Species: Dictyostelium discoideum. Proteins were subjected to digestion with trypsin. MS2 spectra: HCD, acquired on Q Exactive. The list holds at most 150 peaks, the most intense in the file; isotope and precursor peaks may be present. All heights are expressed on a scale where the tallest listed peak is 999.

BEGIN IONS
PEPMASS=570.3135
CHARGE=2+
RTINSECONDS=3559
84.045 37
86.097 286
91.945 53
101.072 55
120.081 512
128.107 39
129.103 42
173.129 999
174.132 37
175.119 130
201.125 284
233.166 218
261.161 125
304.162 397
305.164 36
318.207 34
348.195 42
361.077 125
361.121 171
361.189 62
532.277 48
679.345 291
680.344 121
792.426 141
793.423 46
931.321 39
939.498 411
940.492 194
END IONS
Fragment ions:
| m/z | ion |
|---|---|
| 175.119 | y1 +R |
| 304.162 | y2 +E |
| 532.277 | y4 +LD |
| 679.345 | y5 +F |
| 792.426 | y6 +L |
| 939.498 | y7 +F |
| 201.125 | b2 +TV |
| 348.195 | b3 +F |
| 173.129 | a2 |
| 233.166 | internal FL-CO |
| 261.161 | internal FL |
| 84.045 | immonium E-H2O |
| 86.097 | immonium L/I |
| 120.081 | immonium F |
| 174.132 | a2 13C |
| 305.164 | y2 13C |
| 680.344 | y5 13C |
| 793.423 | y6 13C |
Proposed peptide: TVFLFLDER (prob. 0.99)
Modifications: none | Chemical formula: C54H82N12O15 | Monoisotopic mass: 1138.6023 Da | Intensity explained: 84% | Backbone bonds with an ion: 6 of 8 | Protein match: UPF0652 protein (DDB_G0293552, Q54BM8) | Species: Dictyostelium discoideum | Neutral mass: 1138.612 Da